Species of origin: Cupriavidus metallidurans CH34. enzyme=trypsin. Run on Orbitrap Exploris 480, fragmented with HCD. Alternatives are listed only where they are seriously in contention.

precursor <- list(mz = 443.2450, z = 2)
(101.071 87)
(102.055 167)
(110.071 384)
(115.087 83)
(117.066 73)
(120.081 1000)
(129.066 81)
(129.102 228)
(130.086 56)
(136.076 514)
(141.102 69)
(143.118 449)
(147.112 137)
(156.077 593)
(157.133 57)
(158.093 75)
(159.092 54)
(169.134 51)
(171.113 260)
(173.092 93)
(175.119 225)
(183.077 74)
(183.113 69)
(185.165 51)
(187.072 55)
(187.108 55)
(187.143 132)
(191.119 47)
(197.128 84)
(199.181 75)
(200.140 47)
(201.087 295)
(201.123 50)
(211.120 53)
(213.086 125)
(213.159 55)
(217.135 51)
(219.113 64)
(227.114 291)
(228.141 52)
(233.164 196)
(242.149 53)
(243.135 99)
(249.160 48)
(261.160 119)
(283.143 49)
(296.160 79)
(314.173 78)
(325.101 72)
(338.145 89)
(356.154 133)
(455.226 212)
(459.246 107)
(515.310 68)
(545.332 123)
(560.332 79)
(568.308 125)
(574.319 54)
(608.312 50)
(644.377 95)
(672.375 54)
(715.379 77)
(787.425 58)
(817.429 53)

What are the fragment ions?
imm(E) = 102.055 | imm(H) = 110.071 | imm(F) = 120.081 | a2 = 143.118 | y1 = 156.077 | b2 = 171.113 | int(EA-CO) = 173.092 | int(EA-H2O) = 183.077 | int(LV-CO) = 185.165 | int(EA) = 201.087 | int(LV) = 213.159 | y4-H2O^2 = 219.113 | y2 = 227.114 | int(FL-CO) = 233.164 | int(FL) = 261.160 | y3-H2O = 338.145 | y3 = 356.154 | y4 = 455.226 | y5 = 568.308 | y6 = 715.379

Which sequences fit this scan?
VAFLVEAH
Match confidence: very strong

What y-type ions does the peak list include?
y1, y2, y3, y4, y5 and y6.

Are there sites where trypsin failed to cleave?
None present.

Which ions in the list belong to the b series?
b2.